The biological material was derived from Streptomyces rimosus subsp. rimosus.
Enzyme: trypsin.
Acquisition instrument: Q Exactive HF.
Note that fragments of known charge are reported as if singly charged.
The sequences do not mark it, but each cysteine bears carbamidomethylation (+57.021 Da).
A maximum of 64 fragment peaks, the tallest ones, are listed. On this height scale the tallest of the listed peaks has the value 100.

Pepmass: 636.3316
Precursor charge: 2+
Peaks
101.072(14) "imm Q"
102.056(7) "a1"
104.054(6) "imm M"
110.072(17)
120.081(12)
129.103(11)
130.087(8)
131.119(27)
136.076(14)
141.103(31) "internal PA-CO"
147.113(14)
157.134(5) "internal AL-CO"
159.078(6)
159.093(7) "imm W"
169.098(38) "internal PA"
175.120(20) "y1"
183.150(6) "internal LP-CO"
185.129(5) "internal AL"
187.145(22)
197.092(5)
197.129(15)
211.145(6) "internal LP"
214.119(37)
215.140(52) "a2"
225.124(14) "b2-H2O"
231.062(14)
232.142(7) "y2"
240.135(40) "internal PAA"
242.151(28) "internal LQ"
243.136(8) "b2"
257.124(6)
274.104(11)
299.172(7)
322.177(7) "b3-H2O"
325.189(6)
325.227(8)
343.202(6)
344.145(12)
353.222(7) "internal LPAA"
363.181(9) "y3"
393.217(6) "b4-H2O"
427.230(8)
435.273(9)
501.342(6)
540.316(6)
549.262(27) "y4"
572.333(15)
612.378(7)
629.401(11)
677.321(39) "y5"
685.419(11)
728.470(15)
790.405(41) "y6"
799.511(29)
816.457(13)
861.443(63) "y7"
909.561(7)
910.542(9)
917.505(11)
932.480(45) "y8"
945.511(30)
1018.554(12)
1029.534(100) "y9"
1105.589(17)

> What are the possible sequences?
1. ELPAALQWMGR [0.99]

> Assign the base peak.
That's y9 at m/z 1029.534, in other words the last 9 residues (PAALQWMGR), charge 1+.

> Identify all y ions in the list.
y1, y2, y3, y4, y5, y6, y7, y8 and y9.